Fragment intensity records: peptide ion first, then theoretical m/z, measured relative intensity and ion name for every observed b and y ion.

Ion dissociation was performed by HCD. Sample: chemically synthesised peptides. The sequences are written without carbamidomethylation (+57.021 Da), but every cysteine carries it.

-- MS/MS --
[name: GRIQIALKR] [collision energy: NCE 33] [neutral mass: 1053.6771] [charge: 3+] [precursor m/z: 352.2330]
| m/z | RA % | Annotation |
| ---: | ---: | ---: |
| 175.119 | 52.5 | y1 |
| 208.653 | 3.9 | y3++ |
| 214.130 | 27.7 | b2 |
| 228.140 | 4.2 | b4++ |
| 244.171 | 4.3 | y4++ |
| 303.214 | 30.7 | y2 |
| 327.214 | 23.2 | b3 |
| 416.298 | 57.9 | y3 |
| 455.272 | 100.0 | b4 |
| 487.335 | 73.6 | y4 |
| 499.335 | 0.9 | y8++ |
| 568.357 | 15.6 | b5 |
| 600.419 | 11.6 | y5 |
| 639.394 | 6.1 | b6 |
| 728.478 | 0.7 | y6 |

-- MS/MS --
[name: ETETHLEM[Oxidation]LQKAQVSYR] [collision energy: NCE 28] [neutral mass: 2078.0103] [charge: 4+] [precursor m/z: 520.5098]
| m/z | RA % | Annotation |
| ---: | ---: | ---: |
| 175.119 | 21.1 | y1 |
| 231.098 | 5.4 | b2 |
| 338.182 | 18.9 | y2 |
| 413.889 | 8.1 | y10+++ |
| 425.214 | 100.0 | y3 |
| 426.240 | 36.3 | y7++ |
| 490.270 | 28.7 | y8++ |
| 524.283 | 39.4 | y4 |
| 540.284 | 41.9 | y13+++ |
| 546.812 | 62.3 | y9++ |
| 552.275 | 4.6 | b14+++ |
| 573.966 | 97.9 | y14+++ |
| 616.981 | 56.7 | y15+++ |
| 620.329 | 71.1 | y10++ |
| 650.663 | 25.8 | y16+++ |
| 652.341 | 27.1 | y5 |
| 684.851 | 14.7 | y11++ |
| 723.378 | 47.4 | y6 |
| 741.393 | 39.9 | y12++ |
| 851.473 | 18.5 | y7 |

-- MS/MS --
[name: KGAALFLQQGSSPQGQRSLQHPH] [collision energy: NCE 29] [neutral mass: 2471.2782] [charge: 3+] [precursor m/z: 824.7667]
| m/z | RA % | Annotation |
| ---: | ---: | ---: |
| 110.071 | 17.0 | immonium H |
| 156.077 | 27.9 | y1 |
| 186.124 | 1.9 | b2 |
| 253.130 | 100.0 | y2 |
| 257.161 | 5.8 | b3 |
| 328.198 | 9.9 | b4 |
| 390.188 | 6.9 | y3 |
| 441.282 | 16.3 | b5 |
| 530.276 | 2.0 | y9++ |
| 588.350 | 13.2 | b6 |
| 642.831 | 7.7 | y11++ |
| 686.347 | 3.7 | y12++ |
| 701.434 | 11.2 | b7 |
| 729.863 | 2.7 | y13++ |
| 758.374 | 13.7 | y14++ |
| 822.404 | 14.4 | y15++ |
| 829.493 | 8.0 | b8 |
| 886.433 | 15.3 | y16++ |
| 942.975 | 24.9 | y17++ |
| 957.552 | 3.5 | b9 |
| 978.026 | 6.9 | b19++ |
| 1016.509 | 34.4 | y18++ |
| 1042.056 | 25.3 | b20++ |
| 1073.051 | 13.0 | y19++ |
| 1101.605 | 5.0 | b11 |
| 1108.570 | 9.0 | y20++ |
| 1110.585 | 62.8 | b21++ |
| 1144.088 | 3.1 | y21++ |
| 1172.599 | 13.9 | y22++ |
| 1284.656 | 2.5 | y11 |
| 1285.690 | 1.9 | b13 |

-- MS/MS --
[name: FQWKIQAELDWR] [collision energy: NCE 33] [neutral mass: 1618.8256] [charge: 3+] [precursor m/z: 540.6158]
| m/z | RA % | Annotation |
| ---: | ---: | ---: |
| 175.119 | 12.5 | y1 |
| 276.134 | 29.4 | b2 |
| 361.198 | 100.0 | y2 |
| 451.748 | 1.1 | b7++ |
| 462.214 | 3.7 | b3 |
| 476.225 | 13.5 | y3 |
| 515.769 | 1.4 | y8++ |
| 579.817 | 14.6 | y9++ |
| 589.309 | 17.2 | y4 |
| 590.309 | 3.9 | b4 |
| 672.857 | 28.1 | y10++ |
| 703.393 | 2.4 | b5 |
| 718.352 | 14.8 | y5 |
| 736.886 | 2.6 | y11++ |
| 789.389 | 28.4 | y6 |
| 917.448 | 26.6 | y7 |
| 1030.532 | 39.1 | y8 |
| 1031.531 | 17.8 | b8 |
| 1158.627 | 2.9 | y9 |

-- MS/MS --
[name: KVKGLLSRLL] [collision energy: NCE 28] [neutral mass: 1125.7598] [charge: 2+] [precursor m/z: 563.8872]
| m/z | RA % | Annotation |
| ---: | ---: | ---: |
| 132.102 | 7.0 | y1 |
| 228.171 | 18.1 | b2 |
| 245.186 | 3.6 | y2 |
| 356.266 | 14.6 | b3 |
| 401.287 | 3.0 | y3 |
| 413.287 | 2.9 | b4 |
| 441.798 | 12.5 | b8++ |
| 450.305 | 100.0 | y8++ |
| 488.319 | 11.0 | y4 |
| 498.340 | 9.1 | b9++ |
| 499.840 | 18.4 | y9++ |
| 526.371 | 6.0 | b5 |
| 601.403 | 20.2 | y5 |
| 639.455 | 3.5 | b6 |
| 714.487 | 8.5 | y6 |
| 771.509 | 79.6 | y7 |
| 882.588 | 2.2 | b8 |
| 899.604 | 56.3 | y8 |

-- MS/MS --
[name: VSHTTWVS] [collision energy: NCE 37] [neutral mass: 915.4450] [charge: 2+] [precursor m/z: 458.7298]
| m/z | RA % | Annotation |
| ---: | ---: | ---: |
| 106.050 | 100.0 | y1 |
| 187.108 | 18.8 | b2 |
| 205.118 | 46.6 | y2 |
| 324.167 | 72.6 | b3 |
| 356.674 | 21.2 | b6++ |
| 425.214 | 57.8 | b4 |
| 526.262 | 73.5 | b5 |
| 593.293 | 8.7 | y5 |
| 712.341 | 52.9 | b6 |

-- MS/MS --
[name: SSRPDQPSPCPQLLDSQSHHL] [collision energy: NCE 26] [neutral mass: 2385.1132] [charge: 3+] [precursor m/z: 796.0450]
| m/z | RA % | Annotation |
| ---: | ---: | ---: |
| 269.161 | 10.7 | y2 |
| 331.172 | 12.0 | b3 |
| 354.675 | 4.9 | y6++ |
| 384.685 | 4.8 | b7++ |
| 406.220 | 4.6 | y3 |
| 412.188 | 5.5 | y7++ |
| 428.201 | 22.0 | b8++ |
| 468.730 | 8.1 | y8++ |
| 476.728 | 12.7 | b9++ |
| 493.252 | 5.5 | y4 |
| 525.272 | 6.8 | y9++ |
| 543.252 | 25.3 | b5 |
| 556.743 | 30.8 | b10++ |
| 605.269 | 4.2 | b11++ |
| 621.310 | 7.6 | y5 |
| 637.828 | 100.0 | y11++ |
| 669.299 | 40.0 | b12++ |
| 671.311 | 47.2 | b6 |
| 708.342 | 26.1 | y6 |
| 717.843 | 9.0 | y12++ |
| 725.841 | 56.1 | b13++ |
| 766.370 | 62.5 | y13++ |
| 768.363 | 7.8 | b7 |
| 782.383 | 18.4 | b14++ |
| 809.886 | 3.9 | y14++ |
| 823.369 | 57.2 | y7 |
| 839.896 | 5.6 | b15++ |
| 855.396 | 99.7 | b8 |
| 858.412 | 11.2 | y15++ |
| 922.441 | 6.7 | y16++ |
| 936.453 | 69.5 | y8 |
| 1028.481 | 7.4 | y18++ |
| 1049.537 | 33.1 | y9 |
| 1112.479 | 61.0 | b10 |
| 1177.596 | 5.2 | y10 |
| 1274.649 | 68.8 | y11 |
| 1450.674 | 5.1 | b13 |
| 1531.732 | 12.7 | y13 |

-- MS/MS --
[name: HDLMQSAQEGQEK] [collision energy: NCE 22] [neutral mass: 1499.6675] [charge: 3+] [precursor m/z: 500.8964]
| m/z | RA % | Annotation |
| ---: | ---: | ---: |
| 147.113 | 4.8 | y1 |
| 249.112 | 1.4 | b4++ |
| 253.093 | 1.1 | b2 |
| 276.155 | 4.5 | y2 |
| 313.142 | 21.7 | b5++ |
| 356.658 | 23.0 | b6++ |
| 359.672 | 19.4 | y6++ |
| 366.177 | 12.5 | b3 |
| 392.176 | 7.3 | b7++ |
| 395.190 | 13.0 | y7++ |
| 438.707 | 8.4 | y8++ |
| 456.206 | 4.6 | b8++ |
| 461.235 | 39.5 | y4 |
| 497.218 | 44.2 | b4 |
| 502.736 | 1.6 | y9++ |
| 520.727 | 6.8 | b9++ |
| 590.278 | 58.5 | y5 |
| 625.276 | 33.5 | b5 |
| 677.788 | 1.3 | b12++ |
| 682.312 | 1.1 | y12++ |
| 712.308 | 32.0 | b6 |
| 718.337 | 100.0 | y6 |
| 783.345 | 18.8 | b7 |
| 789.374 | 21.7 | y7 |
| 876.406 | 28.7 | y8 |
| 911.404 | 7.2 | b8 |

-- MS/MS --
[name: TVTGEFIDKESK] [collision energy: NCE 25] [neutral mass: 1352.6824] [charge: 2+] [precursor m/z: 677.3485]
| m/z | RA % | Annotation |
| ---: | ---: | ---: |
| 147.113 | 2.6 | y1 |
| 201.123 | 32.6 | b2 |
| 234.145 | 16.2 | y2 |
| 302.171 | 5.9 | b3 |
| 363.187 | 2.2 | y3 |
| 488.235 | 4.3 | b5 |
| 491.282 | 11.4 | y4 |
| 498.256 | 2.3 | y8++ |
| 526.767 | 5.5 | y9++ |
| 577.290 | 100.0 | y10++ |
| 606.309 | 7.7 | y5 |
| 626.825 | 8.3 | y11++ |
| 635.304 | 1.5 | b6 |
| 719.393 | 8.0 | y6 |
| 863.415 | 2.8 | b8 |
| 866.462 | 18.6 | y7 |
| 995.504 | 6.9 | y8 |
| 1052.526 | 23.9 | y9 |
| 1120.552 | 13.5 | b10 |
| 1153.573 | 66.2 | y10 |
| 1207.584 | 4.6 | b11 |

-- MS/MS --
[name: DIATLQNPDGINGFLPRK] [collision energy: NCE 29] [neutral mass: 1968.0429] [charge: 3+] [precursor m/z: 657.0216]
| m/z | RA % | Annotation |
| ---: | ---: | ---: |
| 147.113 | 23.9 | y1 |
| 229.118 | 82.6 | b2 |
| 300.155 | 39.0 | b3 |
| 400.267 | 29.7 | y3 |
| 401.203 | 20.4 | b4 |
| 416.245 | 9.6 | y7++ |
| 501.298 | 11.1 | y9++ |
| 513.351 | 13.3 | y4 |
| 558.812 | 5.3 | y10++ |
| 607.338 | 71.7 | y11++ |
| 664.359 | 59.4 | y12++ |
| 717.441 | 23.5 | y6 |
| 728.389 | 61.9 | y13++ |
| 756.389 | 7.0 | b7 |
| 784.931 | 45.2 | y14++ |
| 831.484 | 28.1 | y7 |
| 835.455 | 56.2 | y15++ |
| 870.973 | 100.0 | y16++ |
| 944.568 | 7.4 | y8 |
| 1001.589 | 16.3 | y9 |
| 1116.616 | 5.8 | y10 |
| 1213.669 | 36.4 | y11 |
| 1327.712 | 5.3 | y12 |

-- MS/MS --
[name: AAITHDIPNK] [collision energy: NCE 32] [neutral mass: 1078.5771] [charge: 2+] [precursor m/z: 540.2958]
| m/z | RA % | Annotation |
| ---: | ---: | ---: |
| 143.081 | 17.6 | b2 |
| 147.113 | 28.9 | y1 |
| 256.166 | 17.2 | b3 |
| 261.156 | 19.5 | y2 |
| 357.213 | 11.1 | b4 |
| 358.208 | 100.0 | y3 |
| 362.193 | 35.0 | y6++ |
| 412.717 | 53.8 | y7++ |
| 469.259 | 41.7 | y8++ |
| 471.293 | 30.4 | y4 |
| 494.272 | 8.0 | b5 |
| 504.777 | 22.2 | y9++ |
| 586.320 | 24.0 | y5 |
| 609.299 | 70.5 | b6 |
| 722.383 | 63.6 | b7 |
| 723.378 | 57.9 | y6 |
| 824.426 | 59.6 | y7 |
| 933.479 | 8.5 | b9 |
| 937.510 | 14.8 | y8 |
| 1008.547 | 2.2 | y9 |